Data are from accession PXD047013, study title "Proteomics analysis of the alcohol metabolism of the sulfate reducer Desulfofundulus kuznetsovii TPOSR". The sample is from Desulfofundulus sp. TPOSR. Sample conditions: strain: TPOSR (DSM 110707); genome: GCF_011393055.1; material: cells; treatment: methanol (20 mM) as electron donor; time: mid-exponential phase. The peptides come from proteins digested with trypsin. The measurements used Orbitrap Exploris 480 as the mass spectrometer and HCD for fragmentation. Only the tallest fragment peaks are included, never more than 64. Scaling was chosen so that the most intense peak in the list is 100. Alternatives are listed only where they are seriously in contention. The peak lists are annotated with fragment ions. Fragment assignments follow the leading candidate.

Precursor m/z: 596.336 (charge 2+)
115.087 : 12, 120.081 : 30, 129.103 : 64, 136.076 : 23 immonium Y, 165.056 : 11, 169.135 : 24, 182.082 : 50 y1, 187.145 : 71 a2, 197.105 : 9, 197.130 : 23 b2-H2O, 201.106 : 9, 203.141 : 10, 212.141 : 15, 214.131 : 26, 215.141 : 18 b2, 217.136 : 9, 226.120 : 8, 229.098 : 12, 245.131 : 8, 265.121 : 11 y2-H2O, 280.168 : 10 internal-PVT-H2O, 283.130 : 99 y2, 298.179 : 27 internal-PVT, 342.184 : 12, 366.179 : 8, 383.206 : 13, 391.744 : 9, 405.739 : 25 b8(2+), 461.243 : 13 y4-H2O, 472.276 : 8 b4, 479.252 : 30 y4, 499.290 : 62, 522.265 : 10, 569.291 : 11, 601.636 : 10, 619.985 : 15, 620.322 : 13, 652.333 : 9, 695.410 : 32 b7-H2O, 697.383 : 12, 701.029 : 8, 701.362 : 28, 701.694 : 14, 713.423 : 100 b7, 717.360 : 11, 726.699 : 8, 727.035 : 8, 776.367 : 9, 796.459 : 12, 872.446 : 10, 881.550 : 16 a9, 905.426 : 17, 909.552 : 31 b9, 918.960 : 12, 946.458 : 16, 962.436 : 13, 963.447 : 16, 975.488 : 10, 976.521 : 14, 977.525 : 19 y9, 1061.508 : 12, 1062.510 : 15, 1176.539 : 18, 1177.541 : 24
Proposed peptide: TLKEAGLPVTY
How sure: 99%
Formula: C55H90N12O17 | Theoretical neutral mass: 1190.6547 Da | Matched intensity: 46% | Bond coverage: 6 of 10 | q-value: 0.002 | Protein match: Bifunctional purine biosynthesis protein PurH (purH, A0A1M6IV41) | Observed mass: 1190.657 Da | Termini: one end was not made by the enzyme